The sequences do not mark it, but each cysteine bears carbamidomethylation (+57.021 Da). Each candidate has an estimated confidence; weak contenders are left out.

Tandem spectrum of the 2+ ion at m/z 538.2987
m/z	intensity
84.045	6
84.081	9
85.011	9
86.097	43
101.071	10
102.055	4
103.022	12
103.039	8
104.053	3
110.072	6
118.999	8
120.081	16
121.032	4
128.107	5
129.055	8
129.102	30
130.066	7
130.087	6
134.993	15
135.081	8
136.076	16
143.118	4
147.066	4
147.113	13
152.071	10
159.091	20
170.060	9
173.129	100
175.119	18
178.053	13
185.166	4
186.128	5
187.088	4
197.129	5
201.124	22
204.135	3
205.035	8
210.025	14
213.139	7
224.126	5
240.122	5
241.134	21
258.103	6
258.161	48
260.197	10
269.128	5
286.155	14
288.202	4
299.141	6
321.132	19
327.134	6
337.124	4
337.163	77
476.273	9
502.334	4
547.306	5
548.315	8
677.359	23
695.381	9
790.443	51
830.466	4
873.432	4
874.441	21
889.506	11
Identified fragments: imm L/I 86.097 | imm W 159.091 | y1 175.119 | a2 258.161 | b2 286.155 | y2 288.202 | y6 677.359 | y7 790.443 | y8 889.506
Ranking: {"WVLSNSTIR": "99%"}
Modified residues: none | Monoisotopic mass: 1074.5822 Da | Precursor error: +0.6 ppm | Explained intensity: 26% | Bonds covered: 5 of 8 | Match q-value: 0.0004 | Protein match: Nucleolar pre-ribosomal-associated protein 1 (URB1, P34241) | Protein positions: 1569-1577 | Organism: Saccharomyces cerevisiae

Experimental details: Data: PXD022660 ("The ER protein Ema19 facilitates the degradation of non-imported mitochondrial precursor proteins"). Species in the dataset: Chlamydomonas reinhardtii and Saccharomyces cerevisiae. Sample details: material: cell lysate; medium: full medium with 2% glucose; extract: GFP-Trap co-immunoprecipitation, on-bead tryptic digest. Proteins were digested with trypsin. The instrument was Q Exactive HF. Fragments with a clear isotope pattern were recalculated as singly charged ions.